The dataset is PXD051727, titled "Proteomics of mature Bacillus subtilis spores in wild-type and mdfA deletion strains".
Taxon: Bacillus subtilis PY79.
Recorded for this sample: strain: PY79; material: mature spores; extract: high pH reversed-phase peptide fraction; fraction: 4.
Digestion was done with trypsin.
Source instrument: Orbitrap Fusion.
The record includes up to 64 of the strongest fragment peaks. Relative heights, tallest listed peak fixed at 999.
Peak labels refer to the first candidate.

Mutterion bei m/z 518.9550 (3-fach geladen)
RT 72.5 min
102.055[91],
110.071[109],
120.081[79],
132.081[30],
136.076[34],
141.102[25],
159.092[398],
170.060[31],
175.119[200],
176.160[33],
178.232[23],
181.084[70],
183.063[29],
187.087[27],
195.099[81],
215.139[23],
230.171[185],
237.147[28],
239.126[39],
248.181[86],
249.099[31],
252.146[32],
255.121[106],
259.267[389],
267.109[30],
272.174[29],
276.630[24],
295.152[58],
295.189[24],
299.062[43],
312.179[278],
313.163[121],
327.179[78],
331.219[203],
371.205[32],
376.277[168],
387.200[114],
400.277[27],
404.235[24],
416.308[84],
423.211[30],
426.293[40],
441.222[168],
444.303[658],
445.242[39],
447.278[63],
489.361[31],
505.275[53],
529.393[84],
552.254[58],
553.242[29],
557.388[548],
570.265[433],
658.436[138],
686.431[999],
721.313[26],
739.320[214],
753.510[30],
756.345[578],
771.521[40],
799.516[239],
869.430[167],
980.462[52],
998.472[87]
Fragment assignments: immonium E (102.055), immonium H (110.071), immonium W (159.092), y1 (175.119), cleaved tag (230.171), internal EH-H2O (249.099), internal EH (267.109), y4-H2O^2 (276.630), y2-NH3 (295.152), y2 (312.179), b1 (331.219), a2 (416.308), y3-H2O (423.211), b2-H2O (426.293), y3 (441.222), b2 (444.303), a3 (529.393), y4-H2O (552.254), y4-NH3 (553.242), b3 (557.388), y4 (570.265), a4 (658.436), b4 (686.431), y5-NH3 (739.320), y5 (756.345), a5 (771.521), b5 (799.516), y6 (869.430), y7-H2O (980.462), y7 (998.472)
Leading candidate: [TMT6plex]-TLIELWEEHR
Confidence: almost certain, 99%
Molecular formula: C68[13C]4H112N17[15N]O20 | Calculated mass: 1553.8405 Da | Precursor error: +1.7 ppm | Explained intensity: 75% | Backbone bonds with an ion: 9 of 9 | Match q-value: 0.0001 | Measured neutral mass: 1553.843 Da | Order taken from the database: none